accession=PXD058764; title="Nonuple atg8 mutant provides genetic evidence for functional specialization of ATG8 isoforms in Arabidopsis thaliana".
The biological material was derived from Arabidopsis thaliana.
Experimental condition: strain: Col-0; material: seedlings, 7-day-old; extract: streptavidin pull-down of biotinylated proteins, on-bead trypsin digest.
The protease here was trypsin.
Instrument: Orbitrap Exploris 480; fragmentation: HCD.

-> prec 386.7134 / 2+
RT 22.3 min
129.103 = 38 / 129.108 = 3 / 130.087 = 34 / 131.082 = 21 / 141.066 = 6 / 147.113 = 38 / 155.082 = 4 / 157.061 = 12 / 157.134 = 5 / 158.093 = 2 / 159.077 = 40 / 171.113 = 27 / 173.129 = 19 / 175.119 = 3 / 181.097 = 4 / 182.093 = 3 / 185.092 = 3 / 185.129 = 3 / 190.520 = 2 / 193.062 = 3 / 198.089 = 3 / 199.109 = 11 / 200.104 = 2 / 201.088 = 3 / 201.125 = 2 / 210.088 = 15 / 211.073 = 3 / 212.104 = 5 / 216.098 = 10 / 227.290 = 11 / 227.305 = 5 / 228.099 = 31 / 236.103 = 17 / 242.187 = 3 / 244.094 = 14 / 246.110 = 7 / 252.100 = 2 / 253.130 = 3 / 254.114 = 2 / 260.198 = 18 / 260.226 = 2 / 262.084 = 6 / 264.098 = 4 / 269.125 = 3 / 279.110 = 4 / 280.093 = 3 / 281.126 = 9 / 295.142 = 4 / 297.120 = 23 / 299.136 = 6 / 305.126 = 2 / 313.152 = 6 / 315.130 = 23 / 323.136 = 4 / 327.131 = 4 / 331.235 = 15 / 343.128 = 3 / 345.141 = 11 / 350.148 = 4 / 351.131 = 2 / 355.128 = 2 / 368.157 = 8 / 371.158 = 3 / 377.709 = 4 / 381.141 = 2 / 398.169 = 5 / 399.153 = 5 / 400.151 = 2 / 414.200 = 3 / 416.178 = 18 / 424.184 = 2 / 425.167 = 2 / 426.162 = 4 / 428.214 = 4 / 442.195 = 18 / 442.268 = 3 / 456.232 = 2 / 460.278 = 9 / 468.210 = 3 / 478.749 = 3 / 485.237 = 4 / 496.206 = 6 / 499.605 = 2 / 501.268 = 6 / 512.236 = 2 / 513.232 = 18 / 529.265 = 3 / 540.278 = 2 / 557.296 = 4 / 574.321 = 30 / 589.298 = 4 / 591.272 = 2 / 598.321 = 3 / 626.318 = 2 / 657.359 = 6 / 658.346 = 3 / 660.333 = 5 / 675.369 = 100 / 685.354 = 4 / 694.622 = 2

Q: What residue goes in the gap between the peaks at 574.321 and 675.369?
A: The gap comes to 101.048. The residue that fits is threonine (T), residue mass 101.048.

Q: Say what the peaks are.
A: {"147.113": "y1", "260.198": "y2", "331.235": "y3", "460.278": "y4", "574.321": "y5", "675.369": "y6", "199.109": "b2", "313.152": "b3", "442.195": "b4", "513.232": "b5", "626.318": "b6", "129.103": "y1-18", "130.087": "y1-17", "242.187": "y2-18", "442.268": "y4-18", "557.296": "y5-17", "657.359": "y6-18", "658.346": "y6-17", "181.097": "b2-18", "295.142": "b3-18", "424.184": "b4-18", "425.167": "b4-17", "496.206": "b5-17", "171.113": "a2", "414.200": "a4", "485.237": "a5", "598.321": "a6", "377.709": "p-18^2+", "157.134": "AL-28 internal", "185.129": "AL internal", "198.089": "TN-18 internal", "201.088": "EA internal", "216.098": "TN internal", "244.094": "NE internal", "297.120": "NEA-18 internal", "315.130": "NEA internal", "327.131": "TNE-18 internal", "345.141": "TNE internal", "416.178": "TNEA internal", "428.214": "NEAL internal"}

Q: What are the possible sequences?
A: PTNEALK, probability 99%